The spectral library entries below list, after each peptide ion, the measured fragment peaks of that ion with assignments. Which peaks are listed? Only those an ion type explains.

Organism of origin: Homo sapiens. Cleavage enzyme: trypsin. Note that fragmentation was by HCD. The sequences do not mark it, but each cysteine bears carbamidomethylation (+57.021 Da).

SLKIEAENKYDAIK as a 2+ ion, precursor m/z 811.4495
- 101.109,1 = K immonium
- 129.103,100 = y1-H2O
- 130.087,7 = y1-NH3
- 147.114,14 = y1
- 173.130,23 = a2
- 185.129,2 = int AI
- 201.125,6 = b2
- 242.188,7 = y2-H2O
- 260.199,7 = y2
- 329.223,9 = b3
- 331.236,11 = y3
- 414.312,1 = a4
- 424.296,5 = b4-H2O
- 442.307,29 = b4
- 446.265,7 = y4
- 571.354,9 = b5
- 582.296,2 = y10-NH3++
- 590.798,1 = y10++
- 591.313,1 = y5-H2O
- 609.329,7 = y5
- 642.383,5 = b6
- 647.345,3 = y11++
- 681.852,5 = b12++
- 702.884,5 = y12-NH3++
- 711.387,25 = y12++
- 737.420,2 = y6
- 738.401,3 = b13++
- 767.926,2 = y13++
- 771.436,2 = b7
- 802.443,6 = prec-H2O++
- 802.950,8 = prec-NH3++
- 851.467,6 = y7
- 980.513,11 = y8
- 1013.561,2 = b9
- 1051.547,22 = y9
- 1159.611,2 = b10-NH3
- 1162.593,10 = y10-H2O
- 1176.644,1 = b10
- 1180.586,32 = y10
- 1276.657,2 = y11-NH3
- 1291.647,6 = b11
- 1293.675,32 = y11
- 1362.687,6 = b12
- 1421.786,2 = y12
- 1475.766,6 = b13
How sure: 99%

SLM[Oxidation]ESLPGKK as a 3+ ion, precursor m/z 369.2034
- 129.103,34 = y1-H2O
- 130.087,7 = y1-NH3
- 147.113,12 = y1
- 155.082,4 = int PG
- 173.129,71 = a2
- 186.124,20 = int GK
- 201.124,17 = b2
- 215.146,30 = y4++
- 249.092,6 = int M[Oxidation]E-CO
- 257.197,2 = y2-H2O
- 259.075,7 = int M[Oxidation]E-H2O
- 261.128,3 = int LM[Oxidation]
- 275.209,8 = y2
- 277.086,21 = int M[Oxidation]E
- 283.178,31 = int PGK
- 314.220,3 = y3-H2O
- 332.231,18 = y3
- 346.108,12 = int M[Oxidation]ES-H2O
- 348.159,6 = b3
- 364.119,14 = int M[Oxidation]ES
- 379.724,1 = y7++
- 390.170,2 = int LM[Oxidation]E
- 411.273,5 = y4-H2O
- 413.203,3 = b4-CH4SO
- 421.244,10 = y8-CH4SO++
- 429.284,100 = y4
- 453.243,15 = y8++
- 459.190,5 = b4-H2O
- 477.203,7 = b4
- 536.239,2 = a5
- 542.369,5 = y5
- 546.223,6 = b5-H2O
- 564.236,8 = b5
- 629.400,13 = y6
- 758.443,5 = y7
How sure: 99%